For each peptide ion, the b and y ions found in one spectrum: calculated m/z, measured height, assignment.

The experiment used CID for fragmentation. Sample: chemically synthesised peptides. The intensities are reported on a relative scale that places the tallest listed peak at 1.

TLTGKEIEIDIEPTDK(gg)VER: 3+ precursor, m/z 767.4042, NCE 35
  1342.710, 0.160 <b12>
  1315.649, 0.020 <y10>
  1213.667, 0.080 <b11>
  1200.622, 0.020 <y9>
  1100.583, 0.290 <b10>
  1087.538, 0.180 <y8>
  1063.547, 0.030 <b18²⁺>
  1043.537, 0.160 <y17²⁺>
  993.013, 0.020 <y16²⁺>
  985.556, 0.100 <b9>
  964.502, 0.020 <y15²⁺>
  958.495, 1.000 <y7>
  949.491, 0.010 <b16²⁺>
  900.455, 0.020 <y14²⁺>
  872.472, 0.110 <b8>
  861.442, 0.080 <y6>
  835.933, 0.020 <y13²⁺>
  828.422, 0.020 <b15²⁺>
  770.909, 0.020 <b14²⁺>
  760.395, 0.040 <y5>
  743.430, 0.070 <b7>
  714.870, 0.050 <y11²⁺>
  671.859, 0.050 <b12²⁺>
  658.328, 0.100 <y10²⁺>
  645.368, 0.090 <y4>
  630.346, 0.040 <b6>
  607.337, 0.050 <b11²⁺>
  600.815, 0.050 <y9²⁺>
  550.795, 0.180 <b10²⁺>
  544.273, 0.030 <y8²⁺>
  501.303, 0.020 <b5>
  479.751, 0.630 <y7²⁺>
  431.225, 0.010 <y6²⁺>
  403.230, 0.040 <y3>
  372.219, 0.010 <b7²⁺>
  316.187, 0.010 <b3>
  304.162, 0.030 <y2>

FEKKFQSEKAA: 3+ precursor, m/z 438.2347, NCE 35
  1024.510, 0.030 <b8>
  908.484, 0.030 <y8>
  808.435, 0.010 <b6>
  780.389, 0.050 <y7>
  680.377, 0.020 <b5>
  633.320, 0.030 <y6>
  612.325, 0.130 <b10²⁺>
  583.314, 0.240 <y10²⁺>
  576.806, 0.500 <b9²⁺>
  533.308, 0.060 <b4>
  518.793, 1.000 <y9²⁺>
  512.759, 0.050 <b8²⁺>
  505.262, 0.160 <y5>
  454.745, 0.130 <y8²⁺>
  418.230, 0.040 <y4>
  405.213, 0.050 <b3>
  404.721, 0.040 <b6²⁺>
  390.698, 0.080 <y7²⁺>
  340.692, 0.060 <b5²⁺>
  317.164, 0.020 <y6²⁺>
  289.187, 0.050 <y3>
  277.118, 0.200 <b2>
  203.110, 0.020 <b3²⁺>
  161.092, 0.050 <y2>

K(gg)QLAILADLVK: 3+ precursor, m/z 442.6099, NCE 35
  842.535, 0.020 <y8>
  781.493, 0.040 <b6>
  771.497, 0.190 <y7>
  668.409, 0.720 <b5>
  658.413, 0.790 <y6>
  590.358, 0.110 <b10²⁺>
  555.325, 0.660 <b4>
  545.329, 1.000 <y5>
  540.824, 0.050 <b9²⁺>
  484.288, 0.090 <b3>
  478.313, 0.010 <y9²⁺>
  474.292, 0.270 <y4>
  426.769, 0.230 <b7²⁺>
  421.771, 0.040 <y8²⁺>
  391.250, 0.670 <b6²⁺>
  386.252, 0.460 <y7²⁺>
  371.204, 0.040 <b2>
  359.265, 0.030 <y3>
  334.708, 0.520 <b5²⁺>
  329.710, 0.930 <y6²⁺>
  278.166, 0.170 <b4²⁺>
  273.168, 0.050 <y5²⁺>
  246.181, 0.030 <y2>
  147.113, 0.020 <y1>